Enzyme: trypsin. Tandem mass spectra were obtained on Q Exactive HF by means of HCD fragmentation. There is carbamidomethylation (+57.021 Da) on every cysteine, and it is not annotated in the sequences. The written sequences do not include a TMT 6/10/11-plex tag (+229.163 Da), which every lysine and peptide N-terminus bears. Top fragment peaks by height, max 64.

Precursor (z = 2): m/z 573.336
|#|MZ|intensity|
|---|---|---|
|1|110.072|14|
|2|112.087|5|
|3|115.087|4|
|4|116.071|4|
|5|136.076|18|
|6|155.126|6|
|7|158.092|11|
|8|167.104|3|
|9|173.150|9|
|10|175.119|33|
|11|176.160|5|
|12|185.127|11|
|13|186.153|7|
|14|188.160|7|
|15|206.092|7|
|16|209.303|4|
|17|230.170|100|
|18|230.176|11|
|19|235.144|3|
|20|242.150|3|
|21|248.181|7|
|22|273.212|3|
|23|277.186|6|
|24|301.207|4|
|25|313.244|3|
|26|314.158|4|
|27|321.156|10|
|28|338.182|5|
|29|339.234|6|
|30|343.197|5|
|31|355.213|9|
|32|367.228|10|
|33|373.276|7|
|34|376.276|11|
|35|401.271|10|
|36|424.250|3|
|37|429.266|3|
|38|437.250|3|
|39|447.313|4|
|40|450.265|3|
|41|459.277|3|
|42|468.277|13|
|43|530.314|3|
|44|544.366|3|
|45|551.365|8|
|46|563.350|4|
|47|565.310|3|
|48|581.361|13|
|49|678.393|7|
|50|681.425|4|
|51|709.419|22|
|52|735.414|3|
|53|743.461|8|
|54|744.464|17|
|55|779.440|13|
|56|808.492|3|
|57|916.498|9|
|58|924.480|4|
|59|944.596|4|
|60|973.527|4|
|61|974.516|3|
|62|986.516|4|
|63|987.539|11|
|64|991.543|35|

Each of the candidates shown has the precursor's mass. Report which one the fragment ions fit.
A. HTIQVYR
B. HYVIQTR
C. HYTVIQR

Selected: A, HTIQVYR. Matching the b and y ions to the spectrum gives 12 for A, 3 for B and 3 for C.

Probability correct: 99%
Assigned peaks:
- 175.119: y1
- 338.182: y2
- 437.250: y3
- 565.310: y4
- 678.393: y5
- 779.440: y6
- 367.228: b1
- 468.277: b2
- 581.361: b3
- 709.419: b4
- 355.213: b4^2
- 808.492: b5
- 158.092: y1-17
- 321.156: y2-17
- 450.265: b2-18
- 563.350: b3-18
- 339.234: a1
- 681.425: a4
- 343.197: int(TIQ)
- 110.072: imm. H
- 112.087: imm. R-17
- 136.076: imm. Y
- 230.170: cleaved tag